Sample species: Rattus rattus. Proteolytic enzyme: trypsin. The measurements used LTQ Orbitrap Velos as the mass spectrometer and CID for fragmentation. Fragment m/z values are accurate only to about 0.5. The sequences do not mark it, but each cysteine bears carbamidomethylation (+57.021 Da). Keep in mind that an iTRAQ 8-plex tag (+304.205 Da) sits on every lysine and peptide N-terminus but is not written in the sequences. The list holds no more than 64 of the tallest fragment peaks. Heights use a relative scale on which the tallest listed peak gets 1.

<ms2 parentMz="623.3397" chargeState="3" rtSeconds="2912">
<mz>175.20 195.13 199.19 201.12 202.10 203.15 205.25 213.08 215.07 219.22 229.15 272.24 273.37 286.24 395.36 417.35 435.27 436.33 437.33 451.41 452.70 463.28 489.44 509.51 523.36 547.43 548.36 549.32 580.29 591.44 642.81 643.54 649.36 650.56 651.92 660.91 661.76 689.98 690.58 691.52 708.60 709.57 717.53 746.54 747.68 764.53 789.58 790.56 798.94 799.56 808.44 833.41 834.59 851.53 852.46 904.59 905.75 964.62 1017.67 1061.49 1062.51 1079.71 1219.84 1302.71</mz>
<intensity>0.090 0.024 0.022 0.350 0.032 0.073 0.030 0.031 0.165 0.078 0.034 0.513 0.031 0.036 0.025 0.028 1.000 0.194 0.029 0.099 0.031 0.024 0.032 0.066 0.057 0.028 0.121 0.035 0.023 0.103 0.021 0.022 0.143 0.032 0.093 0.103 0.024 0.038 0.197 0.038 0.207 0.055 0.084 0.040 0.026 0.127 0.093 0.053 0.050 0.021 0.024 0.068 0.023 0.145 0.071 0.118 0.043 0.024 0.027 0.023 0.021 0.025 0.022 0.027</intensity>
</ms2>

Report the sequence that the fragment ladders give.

The precursor appears at m/z 623.3397 with charge 3+; its neutral mass is 1866.997 Da.

Start at 19.018 (water plus a proton) and follow the y series from the C-terminus:
y1 175.20: +156.18 = R
y2 272.24: +97.04 = P
y3 435.27: +163.03 = Y
y4 548.36: +113.09 = L/I
y5 649.36: +101.00 = T
y6 764.53: +115.17 = D
y7 851.53: +87.00 = S
y8 964.62: +113.09 = L/I
y9 1079.71: +115.09 = D
Last y -> MH+ (whole peptide): 788.29 = a stretch that the mass alone does not identify

The b-ion series, read from the N-terminus, with a start of 1.007 (one proton):
b2 463.28: +462.27 = a gap that fits A + S, or G + T, after taking off the terminal +304.21 (order open)
b3 591.44: +128.16 = Q
b4 690.58: +99.14 = V
b5 789.58: +99.00 = V
b6 904.59: +115.01 = D
b7 1017.67: +113.08 = L/I
b9 1219.84: +202.17 = a gap that fits A + M, or D + S, or T + T (order open)

Together the steps give <gap 462.27>QVVDLSDTLYPR, with each open stretch written as its mass. I and L are not distinguished.

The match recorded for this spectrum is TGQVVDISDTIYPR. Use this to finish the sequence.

462.27 Da is [iTRAQ8plex]-TG, whose residues add up to 462.275.
The peptide's calculated mass is 1866.999 Da.

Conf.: confident
Peak assignments:
y1	175.20
y2	272.24
y3	435.27
y3+i	436.33
b2	463.28
b7(2+)	509.51
y4	548.36
y4+i	549.32
b3	591.44
y5	649.36
y5+i	650.56
b10-H2O(2+)	651.92
b10(2+)	660.91
b4	690.58
b4+i	691.52
b11-H2O(2+)	708.60
b11(2+)	717.53
y6-H2O	746.54
y6	764.53
b5	789.58
b5+i	790.56
y7	851.53
y7+i	852.46
b6	904.59
b6+i	905.75
y8	964.62
b7	1017.67
y9	1079.71
b9	1219.84